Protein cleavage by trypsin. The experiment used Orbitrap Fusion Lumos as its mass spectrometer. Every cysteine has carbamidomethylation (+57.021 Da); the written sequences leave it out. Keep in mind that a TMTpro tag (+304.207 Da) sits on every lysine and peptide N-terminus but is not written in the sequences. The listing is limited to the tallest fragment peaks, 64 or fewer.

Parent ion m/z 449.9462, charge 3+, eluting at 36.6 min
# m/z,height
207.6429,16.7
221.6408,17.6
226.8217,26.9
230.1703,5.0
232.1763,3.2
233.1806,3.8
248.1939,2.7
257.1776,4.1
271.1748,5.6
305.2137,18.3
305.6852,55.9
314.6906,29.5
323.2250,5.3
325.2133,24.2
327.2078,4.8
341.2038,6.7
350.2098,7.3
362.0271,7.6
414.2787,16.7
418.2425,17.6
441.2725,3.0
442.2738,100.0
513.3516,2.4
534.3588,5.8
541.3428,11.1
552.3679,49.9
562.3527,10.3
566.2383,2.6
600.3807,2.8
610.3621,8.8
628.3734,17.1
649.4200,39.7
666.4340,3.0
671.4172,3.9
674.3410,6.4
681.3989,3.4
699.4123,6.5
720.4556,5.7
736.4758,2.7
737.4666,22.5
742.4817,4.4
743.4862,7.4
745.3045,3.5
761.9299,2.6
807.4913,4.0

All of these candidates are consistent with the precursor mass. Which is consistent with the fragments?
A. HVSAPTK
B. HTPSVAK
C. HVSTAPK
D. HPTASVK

Final answer: A, HVSAPTK. Matches (b and y ions) = 13 for A, 2 for B, 8 for C and 2 for D.

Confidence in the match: confident
Explained peaks: 221.6408: b1^2; 271.1748: b2^2; 305.2137: intact tag; 305.6852: b3-18^2; 314.6906: b3^2; 325.2133: y3^2; 341.2038: b4-18^2; 350.2098: b4^2; 414.2787: a1; 442.2738: b1; 513.3516: a2; 534.3588: y2-18; 541.3428: b2; 552.3679: y2; 600.3807: a3; 610.3621: b3-18; 628.3734: b3; 649.4200: y3; 671.4172: a4; 681.3989: b4-18; 699.4123: b4; 720.4556: y4; 807.4913: y5